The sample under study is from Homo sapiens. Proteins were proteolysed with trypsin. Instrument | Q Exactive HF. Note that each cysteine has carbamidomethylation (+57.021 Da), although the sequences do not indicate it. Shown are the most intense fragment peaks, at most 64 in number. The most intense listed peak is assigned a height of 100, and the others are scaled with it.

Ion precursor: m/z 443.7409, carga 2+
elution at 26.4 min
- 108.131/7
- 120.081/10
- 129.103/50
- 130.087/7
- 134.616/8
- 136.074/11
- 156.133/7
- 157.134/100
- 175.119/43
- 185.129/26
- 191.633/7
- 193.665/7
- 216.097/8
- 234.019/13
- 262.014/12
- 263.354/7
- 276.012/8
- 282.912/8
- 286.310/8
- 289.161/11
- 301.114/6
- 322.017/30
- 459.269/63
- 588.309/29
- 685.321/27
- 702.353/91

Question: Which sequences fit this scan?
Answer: ALNEGINR (secure)

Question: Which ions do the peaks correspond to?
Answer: 157.13: a2, 175.12: y1, 185.13: b2, 289.16: y2, 301.11: int(NEG), 459.27: y4, 588.31: y5, 685.32: y6-NH3, 702.35: y6

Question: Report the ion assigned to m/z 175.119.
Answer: m/z 175.119 is assigned as y1, that is, the last residue (R), charge 1+.

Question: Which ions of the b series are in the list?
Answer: b2.

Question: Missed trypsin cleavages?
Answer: No missed sites.

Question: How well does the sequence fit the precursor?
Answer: +0.5 ppm, based on a calculated m/z of 443.7407.